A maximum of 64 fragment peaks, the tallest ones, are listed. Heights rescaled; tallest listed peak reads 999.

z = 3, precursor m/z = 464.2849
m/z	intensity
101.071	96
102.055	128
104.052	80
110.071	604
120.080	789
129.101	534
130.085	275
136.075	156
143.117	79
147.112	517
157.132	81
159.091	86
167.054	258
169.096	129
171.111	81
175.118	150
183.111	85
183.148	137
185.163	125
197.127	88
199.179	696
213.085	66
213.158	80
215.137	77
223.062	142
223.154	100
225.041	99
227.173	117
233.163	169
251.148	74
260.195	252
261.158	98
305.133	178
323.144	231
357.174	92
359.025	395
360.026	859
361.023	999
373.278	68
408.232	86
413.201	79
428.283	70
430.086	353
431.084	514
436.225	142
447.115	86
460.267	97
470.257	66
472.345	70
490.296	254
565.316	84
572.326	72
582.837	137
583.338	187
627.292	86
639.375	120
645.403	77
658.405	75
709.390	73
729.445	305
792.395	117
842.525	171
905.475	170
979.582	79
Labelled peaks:
- 147.112: y_1
- 260.195: y_2
- 373.278: y_3
- 472.345: y_4
- 658.405: y_6
- 729.445: y_7
- 842.525: y_8
- 979.582: y_9
- 490.296: y_9 2+
- 582.837: y_11 2+
- 639.375: y_12 2+
- 227.173: b_2
- 129.101: y_1-H2O
- 130.085: y_1-NH3
- 199.179: a_2
- 323.144: int GQH
- 357.174: int AADV
- 436.225: int IGQH
- 101.071: Q immonium
- 110.071: H immonium
- 583.338: y_11 2+ 13C
Best candidate: LIGQHIAADVILK
Assignment confidence: near certain
PTMs: none
Precursor mass error: -1.1 ppm
Source protein: Torsin (LOC115592268, A0A671WC14)
Location: 67-79
Order not shown by the fragments: G3-Q4, A8-D9

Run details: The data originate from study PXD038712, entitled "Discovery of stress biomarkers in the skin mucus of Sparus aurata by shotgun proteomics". Species sampled: Sparus aurata. Conditions of this sample: material: skin mucus; treatment: hypoxia. Protease for the digest: trypsin. Instrument = Q Exactive.